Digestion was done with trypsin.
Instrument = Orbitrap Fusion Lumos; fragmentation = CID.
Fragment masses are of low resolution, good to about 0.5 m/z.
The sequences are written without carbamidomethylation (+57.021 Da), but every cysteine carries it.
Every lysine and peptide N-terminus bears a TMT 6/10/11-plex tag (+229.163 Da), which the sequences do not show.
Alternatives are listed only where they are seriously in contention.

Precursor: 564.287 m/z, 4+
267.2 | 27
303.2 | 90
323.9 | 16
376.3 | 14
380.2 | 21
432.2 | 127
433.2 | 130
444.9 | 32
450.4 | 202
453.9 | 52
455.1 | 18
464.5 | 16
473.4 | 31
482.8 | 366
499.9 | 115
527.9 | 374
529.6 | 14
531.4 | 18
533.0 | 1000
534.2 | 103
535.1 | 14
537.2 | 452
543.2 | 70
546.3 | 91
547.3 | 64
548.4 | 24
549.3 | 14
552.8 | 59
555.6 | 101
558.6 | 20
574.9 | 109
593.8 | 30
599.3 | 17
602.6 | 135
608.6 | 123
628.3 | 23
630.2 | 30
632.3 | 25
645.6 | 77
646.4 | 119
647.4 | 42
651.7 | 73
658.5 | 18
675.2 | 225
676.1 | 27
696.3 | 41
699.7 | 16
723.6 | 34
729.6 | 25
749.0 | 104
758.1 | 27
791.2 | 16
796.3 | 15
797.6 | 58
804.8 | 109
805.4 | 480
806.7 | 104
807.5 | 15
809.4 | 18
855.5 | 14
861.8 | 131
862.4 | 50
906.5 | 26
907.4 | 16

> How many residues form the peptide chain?
Peptide length = 18 residues.

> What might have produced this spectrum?
VGCPPGHREEPYLTEAGR, secure, 99%

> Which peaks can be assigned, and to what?
537.2 b_12+++; 482.8 b_11+++; 675.2 b_10++ or b_16+++; 450.4 b_10+++; 861.8 b_13++; 432.2 y_4; 608.6 b_14+++; 646.4 y_6; 574.9 b_13+++; 804.8 b_12++; 806.7 y_14++; 749.0 y_13-H2O++; 546.3 b_3; 303.2 y_3; 647.4 y_6 M+1; 758.1 y_13++; 267.2 y_5++; 906.5 y_8; 628.3 y_6-H2O; 907.4 y_8 M+1

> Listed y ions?
y3, y4, y5, y6, y8, y13 and y14.

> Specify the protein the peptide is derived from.
Gamma-tubulin complex component 6 (TUBGCP6, Q96RT7), residues 300 to 317.

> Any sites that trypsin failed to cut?
n = 1; after R8.

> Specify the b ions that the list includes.
b3, b10, b11, b12, b13 and b14.